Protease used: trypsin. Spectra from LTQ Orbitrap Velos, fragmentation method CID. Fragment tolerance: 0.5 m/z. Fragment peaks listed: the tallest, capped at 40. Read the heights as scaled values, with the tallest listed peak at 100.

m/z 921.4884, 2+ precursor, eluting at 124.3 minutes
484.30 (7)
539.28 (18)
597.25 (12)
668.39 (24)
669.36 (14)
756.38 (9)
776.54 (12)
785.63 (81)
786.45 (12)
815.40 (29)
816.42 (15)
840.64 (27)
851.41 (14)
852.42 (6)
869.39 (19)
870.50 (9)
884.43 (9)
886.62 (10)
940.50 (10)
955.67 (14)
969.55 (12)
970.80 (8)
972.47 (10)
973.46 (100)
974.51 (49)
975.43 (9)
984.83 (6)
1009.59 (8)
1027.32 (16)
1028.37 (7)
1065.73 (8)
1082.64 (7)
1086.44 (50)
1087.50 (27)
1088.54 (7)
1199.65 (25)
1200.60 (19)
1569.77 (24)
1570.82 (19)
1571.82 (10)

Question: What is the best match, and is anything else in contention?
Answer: {"GSQPSGELLASFELIQR[Label:13C(6)15N(4)]": "confident"}

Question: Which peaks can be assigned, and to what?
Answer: 539.28 (y4) | 668.39 (y5 +E) | 815.40 (y6 +F) | 973.46 (y8 +AS) | 1086.44 (y9 +L) | 1199.65 (y10 +L) | 1569.77 (y14) | 785.63 (y14++) | 756.38 (b8) | 869.39 (b9 +L) | 940.50 (b10 +A) | 1027.32 (b11 +S) | 884.43 (y7-H2O) | 776.54 (y14-H2O++) | 840.64 (y15-H2O++) | 851.41 (b9-H2O) | 816.42 (y6 M+1) | 870.50 (b9 M+1) | 974.51 (y8 M+1) | 1028.37 (b11 M+1) | 1087.50 (y9 M+1) | 1200.60 (y10 M+1) | 1570.82 (y14 M+1)

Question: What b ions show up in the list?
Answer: b8, b9, b10 and b11.

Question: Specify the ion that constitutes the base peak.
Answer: At m/z 973.46: y8, corresponding to the last 8 residues (ASFELIQR), charge 1+.